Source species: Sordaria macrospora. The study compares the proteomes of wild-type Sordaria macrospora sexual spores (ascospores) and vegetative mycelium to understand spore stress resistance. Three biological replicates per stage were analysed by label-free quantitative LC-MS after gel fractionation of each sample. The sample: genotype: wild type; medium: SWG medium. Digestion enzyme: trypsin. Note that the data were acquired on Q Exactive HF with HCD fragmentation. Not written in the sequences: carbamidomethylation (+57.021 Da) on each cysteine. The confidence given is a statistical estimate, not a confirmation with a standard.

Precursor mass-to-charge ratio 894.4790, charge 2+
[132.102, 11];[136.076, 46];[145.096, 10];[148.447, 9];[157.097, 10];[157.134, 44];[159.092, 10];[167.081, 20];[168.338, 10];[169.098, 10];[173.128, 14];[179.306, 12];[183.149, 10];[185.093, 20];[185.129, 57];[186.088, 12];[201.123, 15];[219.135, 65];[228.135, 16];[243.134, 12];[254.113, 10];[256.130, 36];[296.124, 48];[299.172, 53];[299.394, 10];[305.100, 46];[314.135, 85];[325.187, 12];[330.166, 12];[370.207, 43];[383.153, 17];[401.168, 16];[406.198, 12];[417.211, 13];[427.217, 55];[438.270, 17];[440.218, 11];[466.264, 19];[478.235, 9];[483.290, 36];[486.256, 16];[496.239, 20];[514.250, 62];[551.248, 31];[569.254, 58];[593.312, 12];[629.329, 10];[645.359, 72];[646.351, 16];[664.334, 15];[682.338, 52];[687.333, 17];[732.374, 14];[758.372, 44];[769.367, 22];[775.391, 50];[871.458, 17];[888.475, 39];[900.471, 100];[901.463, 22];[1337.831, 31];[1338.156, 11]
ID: AIANLYELPASPSELSL
ID confidence: firm, 99%
Modified residues: none
Formula: C81H130N18O27
Theoretical neutral mass: 1786.9353 Da
Mass error: +4.6 ppm
Cleavages seen: 9 of 16
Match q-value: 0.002
From protein: Diphosphomevalonate decarboxylase (SMACR_03607, A0A8S8ZZ78)
Residues: 135-151
Protein's organism: Sordaria macrospora
Precursor neutral mass: 1786.943 Da
Termini: one end was not made by the enzyme
Annotated peaks: {"y1 +L": 132.102, "y2 +S": 219.135, "y7": 732.374, "y9 +PA": 900.471, "b2 +AI": 185.129, "b4 +AN": 370.207, "b5 +L": 483.290, "b6 +Y": 646.351, "b7 +E": 775.391, "b8 +L": 888.475, "y2-18": 201.123, "b5-17": 466.264, "b6-17": 629.329, "b7-17": 758.372, "b8-17": 871.458, "a2": 157.134, "internal PAS": 256.130, "internal PSE-18": 296.124, "internal IAN": 299.172, "internal PSE": 314.135, "internal SEL": 330.166, "internal SPSE": 401.168, "internal LYE": 406.198, "internal PSEL": 427.217, "internal PSELS": 514.250, "internal PASPSE": 569.254, "immonium Y": 136.076}